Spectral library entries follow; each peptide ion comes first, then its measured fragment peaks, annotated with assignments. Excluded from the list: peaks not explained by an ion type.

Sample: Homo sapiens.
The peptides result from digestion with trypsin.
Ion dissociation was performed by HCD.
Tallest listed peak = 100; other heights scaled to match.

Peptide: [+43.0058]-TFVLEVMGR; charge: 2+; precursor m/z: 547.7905
* 120.081(43) <imm. F>
* 145.061(4) <b1>
* 158.092(5) <y1-NH3>
* 175.119(20) <y1>
* 185.165(5) <internal-VL-CO>
* 201.124(3) <internal-EV-CO>
* 213.160(3) <internal-VL>
* 215.114(6) <y2-NH3>
* 215.139(3) <internal-LE-CO>
* 219.149(10) <internal-FV-CO>
* 229.118(3) <internal-EV>
* 232.140(12) <y2>
* 243.134(11) <internal-LE>
* 247.144(4) <internal-FV>
* 274.118(79) <b2-H2O>
* 292.129(15) <b2>
* 342.202(11) <internal-VLE>
* 346.154(14) <y3-NH3>
* 363.181(14) <y3>
* 363.203(6) <a3>
* 391.197(24) <b3>
* 445.221(3) <y4-NH3>
* 462.248(34) <y4>
* 504.281(9) <b4>
* 573.281(7) <y5-H2O>
* 591.291(57) <y5>
* 633.324(7) <b5>
* 687.350(2) <y6-NH3>
* 704.375(100) <y6>
* 732.393(5) <b6>
* 803.444(47) <y7>
* 950.512(14) <y8>
How sure: 0.99

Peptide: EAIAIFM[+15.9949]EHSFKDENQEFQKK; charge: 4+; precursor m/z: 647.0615
* 110.072(8) <imm. H>
* 120.081(35) <imm. F>
* 129.103(43) <y1-H2O>
* 130.087(14) <y1-NH3>
* 147.113(17) <y1>
* 157.134(43) <internal-AI-CO>
* 173.093(25) <a2>
* 183.077(27) <b2-H2O>
* 185.129(22) <internal-AI>
* 201.088(27) <b2>
* 233.165(14) <internal-IF-CO>
* 261.161(8) <internal-IF>
* 275.209(16) <y2>
* 276.135(10) <internal-FQ>
* 296.161(100) <b3-H2O>
* 314.172(8) <b3>
* 367.199(53) <b4-H2O>
* 550.337(22) <y4>
* 679.381(15) <y5>
* 696.657(14) <y16^3+>
* 696.990(22) <y16^3+ 13C>
* 764.377(12) <y12^2+>
* 832.906(11) <y13^2+>
* 833.407(12) <y13^2+ 13C>
* 897.432(9) <y14^2+>
* 921.483(10) <y7>
* 1044.482(8) <y16^2+>
* 1044.983(14) <y16^2+ 13C>
* 1050.525(10) <y8>
* 1165.548(12) <y9>
How sure: 0.90